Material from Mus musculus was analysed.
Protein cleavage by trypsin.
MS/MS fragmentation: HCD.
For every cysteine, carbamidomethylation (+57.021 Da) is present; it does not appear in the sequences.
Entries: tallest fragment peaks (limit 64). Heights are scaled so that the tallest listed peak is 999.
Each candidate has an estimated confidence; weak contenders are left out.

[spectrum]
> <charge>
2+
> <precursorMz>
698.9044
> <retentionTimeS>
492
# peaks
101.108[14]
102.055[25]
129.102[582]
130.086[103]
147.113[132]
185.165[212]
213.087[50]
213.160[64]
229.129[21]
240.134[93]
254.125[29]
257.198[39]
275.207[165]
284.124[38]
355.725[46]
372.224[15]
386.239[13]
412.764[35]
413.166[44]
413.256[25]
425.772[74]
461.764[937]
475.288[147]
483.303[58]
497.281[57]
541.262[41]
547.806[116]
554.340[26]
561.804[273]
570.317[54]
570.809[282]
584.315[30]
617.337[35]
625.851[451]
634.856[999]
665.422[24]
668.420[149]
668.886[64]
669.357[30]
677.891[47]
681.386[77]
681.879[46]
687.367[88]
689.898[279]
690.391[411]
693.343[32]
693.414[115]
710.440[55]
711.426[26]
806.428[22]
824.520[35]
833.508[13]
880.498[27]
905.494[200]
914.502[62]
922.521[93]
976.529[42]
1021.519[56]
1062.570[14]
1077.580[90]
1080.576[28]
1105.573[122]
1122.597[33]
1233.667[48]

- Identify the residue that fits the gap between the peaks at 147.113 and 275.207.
  The difference is 128.094, which corresponds to lysine (K), residue mass 128.095.

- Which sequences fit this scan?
  - VLNRARPDAEKK [very strong, 99%]

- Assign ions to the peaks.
  101.108  imm(K)
102.055  imm(E)
129.102  y1-H2O
130.086  y1-NH3
147.113  y1
185.165  a2
213.087  internal PD
213.160  b2
257.198  y2-H2O
275.207  y2
284.124  internal PDA
355.725  b6++
386.239  y3-H2O
413.166  internal PDAE
461.764  b8++
475.288  y4
483.303  b4
497.281  b9++
541.262  internal PDAEK
554.340  b5
561.804  b10++
584.315  y10-NH3++
617.337  b11-NH3++
625.851  b11++
669.357  y6-H2O
687.367  y6
689.898  p-H2O++
690.391  p-NH3++
693.414  b6-NH3
710.440  b6
905.494  b8-NH3
914.502  y8
922.521  b8
976.529  b9-NH3
1105.573  b10-NH3
1122.597  b10
1233.667  b11-NH3